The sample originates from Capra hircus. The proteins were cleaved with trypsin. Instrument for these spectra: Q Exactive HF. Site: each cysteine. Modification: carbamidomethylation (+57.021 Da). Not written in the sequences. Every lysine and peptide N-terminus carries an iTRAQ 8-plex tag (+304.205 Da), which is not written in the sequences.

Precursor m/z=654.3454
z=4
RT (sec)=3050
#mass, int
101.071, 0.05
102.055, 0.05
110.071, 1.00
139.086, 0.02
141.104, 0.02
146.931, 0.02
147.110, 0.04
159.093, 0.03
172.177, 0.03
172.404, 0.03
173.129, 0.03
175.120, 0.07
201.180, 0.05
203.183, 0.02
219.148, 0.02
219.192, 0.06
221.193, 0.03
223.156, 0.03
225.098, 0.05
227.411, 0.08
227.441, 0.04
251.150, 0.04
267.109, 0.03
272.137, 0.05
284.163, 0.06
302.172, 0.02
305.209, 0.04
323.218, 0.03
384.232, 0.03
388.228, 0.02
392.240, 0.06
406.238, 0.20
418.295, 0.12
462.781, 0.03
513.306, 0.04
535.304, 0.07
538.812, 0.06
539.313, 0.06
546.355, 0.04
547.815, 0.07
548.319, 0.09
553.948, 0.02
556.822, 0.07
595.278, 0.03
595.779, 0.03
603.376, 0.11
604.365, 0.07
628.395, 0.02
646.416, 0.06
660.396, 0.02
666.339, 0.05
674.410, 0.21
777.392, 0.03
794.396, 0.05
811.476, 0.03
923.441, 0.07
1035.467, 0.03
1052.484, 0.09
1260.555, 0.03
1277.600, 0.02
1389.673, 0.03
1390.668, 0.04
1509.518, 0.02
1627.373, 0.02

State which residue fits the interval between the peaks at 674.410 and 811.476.
Gap 137.066: histidine (H), residue mass 137.059.

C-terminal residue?
The residue is arginine (R).

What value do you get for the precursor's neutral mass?
The value is 2613.352 Da, the product of (m/z − 1.00728) and 4.

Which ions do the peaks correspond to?
101.071 -> imm(Q), 102.055 -> imm(E), 110.071 -> imm(H), 175.120 -> y(1), 223.156 -> int HL-CO, 225.098 -> int SH, 251.150 -> int HL, 267.109 -> int HE, 272.137 -> y(2)-NH3, 284.163 -> int LTS-H2O, 302.172 -> int LTS, 388.228 -> y(3), 406.238 -> b(5)^2+, 418.295 -> b(1), 462.781 -> b(6)^2+, 513.306 -> b(7)^2+, 535.304 -> y(4), 546.355 -> b(2), 547.815 -> b(8)-H2O^2+, 548.319 -> b(8)-NH3^2+, 556.822 -> b(8)^2+, 595.278 -> y(9)^2+, 595.779 -> y(9)^2+ 13C, 603.376 -> b(3), 604.365 -> b(9)-H2O^2+, 646.416 -> a(4), 666.339 -> y(5), 674.410 -> b(4), 794.396 -> y(6), 811.476 -> b(5), 923.441 -> y(7), 1035.467 -> y(8)-NH3, 1052.484 -> y(8), 1389.673 -> y(11), 1390.668 -> y(11) 13C

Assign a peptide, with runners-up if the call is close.
LQGAHLTSILSHEEQMFVNR
Assignment confidence: 99%
Alternative assignments: none

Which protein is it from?
Versican core protein (VCAN, A0A452G645), residues 3180 to 3199 (not unique: other genes encoding it, 1).

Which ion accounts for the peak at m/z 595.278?
Ion: y(9)^2+. m/z: 595.278. Corresponds to the last 9 residues (HEEQMFVNR), charge 2+.

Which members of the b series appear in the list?
b1, b2, b3, b4, b5, b6, b7 and b8.

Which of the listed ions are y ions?
y1, y3, y4, y5, y6, y7, y8, y9 and y11.